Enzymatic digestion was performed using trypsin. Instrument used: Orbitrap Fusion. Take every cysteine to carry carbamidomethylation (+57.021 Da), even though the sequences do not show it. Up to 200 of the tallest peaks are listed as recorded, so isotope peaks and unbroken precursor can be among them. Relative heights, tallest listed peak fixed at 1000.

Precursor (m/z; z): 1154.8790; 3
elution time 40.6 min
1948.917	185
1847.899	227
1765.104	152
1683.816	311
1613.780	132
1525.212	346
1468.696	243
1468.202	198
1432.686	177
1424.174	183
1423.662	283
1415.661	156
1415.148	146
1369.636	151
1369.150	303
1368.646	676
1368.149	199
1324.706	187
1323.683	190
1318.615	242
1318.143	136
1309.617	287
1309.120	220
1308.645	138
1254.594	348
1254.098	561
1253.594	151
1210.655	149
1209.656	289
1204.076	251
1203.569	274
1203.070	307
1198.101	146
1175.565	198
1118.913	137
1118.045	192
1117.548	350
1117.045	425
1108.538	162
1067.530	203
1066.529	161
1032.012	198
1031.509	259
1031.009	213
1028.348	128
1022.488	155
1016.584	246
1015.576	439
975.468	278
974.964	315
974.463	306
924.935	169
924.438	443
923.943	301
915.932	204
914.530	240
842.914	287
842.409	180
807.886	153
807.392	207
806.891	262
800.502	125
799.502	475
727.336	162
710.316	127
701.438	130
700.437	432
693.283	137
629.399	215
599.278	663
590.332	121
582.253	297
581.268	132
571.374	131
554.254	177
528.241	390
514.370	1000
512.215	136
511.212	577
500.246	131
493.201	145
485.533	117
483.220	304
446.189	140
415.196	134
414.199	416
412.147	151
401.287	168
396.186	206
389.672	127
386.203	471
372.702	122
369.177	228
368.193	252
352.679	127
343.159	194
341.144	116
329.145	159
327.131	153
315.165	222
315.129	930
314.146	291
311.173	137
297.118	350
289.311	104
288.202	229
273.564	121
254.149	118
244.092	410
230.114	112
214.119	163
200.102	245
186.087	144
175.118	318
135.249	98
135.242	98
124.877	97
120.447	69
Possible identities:
1. AGADVNAQTQTGDTALTYACENGHTDVADLLLR via the M+1 peak (confidence 0.75)
2. AGADVNAQTQ(deam)TGDTALTYACENGHTDVADLLLR (confidence 0.15)
Deamidation and a 13C precursor both add about 1 Da.
Neutral mass: 3461.615 Da (M+1 peak)
Assignments (top candidate): 175.12 -> y1+, 186.09 -> internal NA, 200.10 -> b3+, 214.12 -> internal VN, 230.11 -> internal QT, 244.09 -> internal EN, 288.20 -> y2+, 297.12 -> b4-H2O+, 314.15 -> internal NAQ, 315.13 -> b4+, 329.15 -> internal DVN, 343.16 -> internal GADV, 386.20 -> a5+, 396.19 -> b5-H2O+, 401.29 -> y3+, 414.20 -> b5+, 415.20 -> internal NAQT, 500.25 -> a6+, 511.21 -> b6-NH3+, 512.22 -> b6-NH3+ isotope, 514.37 -> y4+, 528.24 -> b6+, 581.27 -> b7-H2O+, 582.25 -> b7-NH3+, 599.28 -> b7+, 629.40 -> y5+, 700.44 -> y6+, 701.44 -> y6+ isotope, 710.32 -> b8-NH3+, 727.34 -> b8+, 799.50 -> y7+, 800.50 -> y7+ isotope, 806.89 -> y14++, 807.39 -> y14++ isotope, 807.89 -> y14++ 2nd isotope, 842.41 -> y15++, 842.91 -> y15++ isotope, 914.53 -> y8+, 923.94 -> y16++, 924.44 -> y16++ isotope, 924.94 -> y16++ 2nd isotope, 974.46 -> y17++, 974.96 -> y17++ isotope, 975.47 -> y17++ 2nd isotope, 1015.58 -> y9+, 1016.58 -> y9+ isotope, 1022.49 -> y18-NH3++, 1031.01 -> y18++, 1031.51 -> y18++ isotope, 1032.01 -> y18++ 2nd isotope, 1066.53 -> y19++, 1108.54 -> y20-NH3++, 1117.05 -> y20++, 1117.55 -> y20++ isotope, 1118.05 -> y20++ 2nd isotope, 1203.07 -> y22++, 1203.57 -> y22++ isotope, 1204.08 -> y22++ 2nd isotope, 1209.66 -> y11+, 1210.66 -> y11+ isotope, 1253.59 -> y23++, 1254.10 -> y23++ isotope, 1254.59 -> y23++ 2nd isotope, 1309.12 -> y24-NH3++, 1309.62 -> y24-NH3++ isotope, 1368.15 -> y25++, 1368.65 -> y25++ isotope, 1369.15 -> y25++ 2nd isotope, 1423.66 -> y26-NH3++, 1424.17 -> y26-NH3++ isotope, 1683.82 -> y15+